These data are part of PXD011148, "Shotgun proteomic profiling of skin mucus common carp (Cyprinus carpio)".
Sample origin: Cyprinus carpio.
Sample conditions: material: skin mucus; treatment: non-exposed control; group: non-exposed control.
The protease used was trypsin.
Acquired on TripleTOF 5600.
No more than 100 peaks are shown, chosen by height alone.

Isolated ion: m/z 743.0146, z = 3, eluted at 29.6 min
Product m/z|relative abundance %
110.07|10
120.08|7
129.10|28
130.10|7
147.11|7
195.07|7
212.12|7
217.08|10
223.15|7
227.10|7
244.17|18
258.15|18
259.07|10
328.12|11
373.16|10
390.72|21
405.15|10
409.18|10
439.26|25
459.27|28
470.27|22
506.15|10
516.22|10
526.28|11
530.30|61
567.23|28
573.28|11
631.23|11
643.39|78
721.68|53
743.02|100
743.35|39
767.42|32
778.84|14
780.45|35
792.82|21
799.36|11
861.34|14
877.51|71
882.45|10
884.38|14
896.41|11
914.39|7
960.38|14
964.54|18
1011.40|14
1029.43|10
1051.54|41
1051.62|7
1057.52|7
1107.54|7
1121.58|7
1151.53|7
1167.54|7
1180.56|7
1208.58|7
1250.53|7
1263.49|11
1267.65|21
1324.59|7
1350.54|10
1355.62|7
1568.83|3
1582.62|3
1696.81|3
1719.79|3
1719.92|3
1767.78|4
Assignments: y4 = 459.27, y5 +A = 530.30, y6 +I = 643.39, y7 +H = 780.45, y7^2+ = 390.72, y8 +P = 877.51, y8^2+ = 439.26, y9 +S = 964.54, y10^2+ +S = 526.28, y12 +SE = 1267.65, b2 +[Gln->pyro-Glu]-QM[Oxidation] = 259.07, b4 +EK = 516.22, b5 +D = 631.23, b7 +ET = 861.34, b8 +V = 960.38, b11 +SES = 1263.49, b12 +S = 1350.54, b14^2+ +PH = 792.82, b8-64 = 896.41, b9-18 = 1029.43, precursor-64^3+ = 721.68, int. SE = 217.08, H immonium = 110.07
Peptide matches: {"[Gln->pyro-Glu]-QM[Oxidation]EKDETVSESSPHIANIGR": "secure, 99%"}
Modified residues: cyclisation to pyroglutamate on the N-terminus and oxidation on M2; Elemental formula: C91H147N27O36S; Precursor error: -0.1 ppm; Matched intensity: 48%; Bond coverage: 12 of 19; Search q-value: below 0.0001; Observed mass: 2226.022 Da; Order not shown by the fragments: Q1-M2, E3-K4, E6-T7, S9-E10, N17-R20